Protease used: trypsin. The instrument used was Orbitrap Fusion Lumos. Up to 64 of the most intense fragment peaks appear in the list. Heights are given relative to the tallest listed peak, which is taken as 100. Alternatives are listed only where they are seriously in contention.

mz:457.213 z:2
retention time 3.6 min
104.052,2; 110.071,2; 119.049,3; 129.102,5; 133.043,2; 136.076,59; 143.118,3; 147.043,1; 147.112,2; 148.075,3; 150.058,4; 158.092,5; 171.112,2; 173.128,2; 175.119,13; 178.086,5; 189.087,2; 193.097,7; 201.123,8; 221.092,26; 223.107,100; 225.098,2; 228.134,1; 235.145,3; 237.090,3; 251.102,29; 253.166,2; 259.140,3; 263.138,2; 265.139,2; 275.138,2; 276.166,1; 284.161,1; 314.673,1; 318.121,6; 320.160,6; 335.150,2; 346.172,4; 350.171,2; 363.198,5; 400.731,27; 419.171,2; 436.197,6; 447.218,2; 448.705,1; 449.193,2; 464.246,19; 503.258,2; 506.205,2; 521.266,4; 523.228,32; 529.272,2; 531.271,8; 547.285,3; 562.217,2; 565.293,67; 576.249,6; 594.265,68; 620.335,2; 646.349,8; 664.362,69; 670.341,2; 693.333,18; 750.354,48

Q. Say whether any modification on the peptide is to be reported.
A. Yes, carbamidomethylation on C7.

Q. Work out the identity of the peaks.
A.
* 133.043 = immonium C(cam)
* 136.076 = immonium Y
* 143.118 = int(VA-CO)
* 158.092 = y1-NH3
* 171.112 = int(VA)
* 175.119 = y1
* 189.087 = int(ST)
* 193.097 = a2
* 221.092 = b2
* 228.134 = int(GVA)
* 318.121 = y2-NH3
* 320.160 = b3
* 335.150 = y2
* 419.171 = y3-NH3
* 436.197 = y3
* 506.205 = y4-NH3
* 523.228 = y4
* 594.265 = y5
* 693.333 = y6
* 750.354 = y7

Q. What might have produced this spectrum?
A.
* YGVASTC[Carbamidomethyl]R: 99%

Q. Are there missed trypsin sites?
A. Zero.

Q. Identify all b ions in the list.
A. b2 and b3.